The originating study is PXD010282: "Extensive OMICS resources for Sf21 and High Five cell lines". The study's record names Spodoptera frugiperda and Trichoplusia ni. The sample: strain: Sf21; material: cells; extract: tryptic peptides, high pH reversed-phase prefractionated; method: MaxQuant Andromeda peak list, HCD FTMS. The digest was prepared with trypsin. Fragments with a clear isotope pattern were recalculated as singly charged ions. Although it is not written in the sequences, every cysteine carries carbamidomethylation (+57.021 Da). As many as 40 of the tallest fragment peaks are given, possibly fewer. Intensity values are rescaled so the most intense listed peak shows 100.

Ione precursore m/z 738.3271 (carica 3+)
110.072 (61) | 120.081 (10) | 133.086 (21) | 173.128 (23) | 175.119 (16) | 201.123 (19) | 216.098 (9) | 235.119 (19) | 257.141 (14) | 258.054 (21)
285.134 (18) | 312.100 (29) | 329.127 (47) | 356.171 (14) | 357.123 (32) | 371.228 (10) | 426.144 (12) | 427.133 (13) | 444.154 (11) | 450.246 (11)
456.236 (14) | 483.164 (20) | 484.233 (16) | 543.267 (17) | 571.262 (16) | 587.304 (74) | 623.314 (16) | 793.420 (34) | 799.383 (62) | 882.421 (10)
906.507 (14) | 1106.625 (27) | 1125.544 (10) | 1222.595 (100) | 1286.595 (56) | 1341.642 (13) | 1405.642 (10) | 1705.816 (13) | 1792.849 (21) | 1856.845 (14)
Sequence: CN(-nh3)VSGAAFHPTAAM(ox)PDHFQR (40%)
Assignments:
- imm(H), 110.072
- imm(F), 120.081
- y1, 175.119
- int. SGA, 216.098
- int. HP, 235.119
- int. FH-CO, 257.141
- b2, 258.054
- int. FH, 285.134
- a3, 329.127
- int. AFH, 356.171
- b3, 357.123
- b4-H2O, 426.144
- b4, 444.154
- y3, 450.246
- b5-H2O, 483.164
- y4, 587.304
- y6, 799.383
- y7-CH4SO, 882.421
- y10-CH4SO, 1125.544
- y11-CH4SO, 1222.595
- y11, 1286.595
- y12-H2O, 1405.642
- y16-CH4SO, 1705.816
- y17-CH4SO, 1792.849
- y17, 1856.845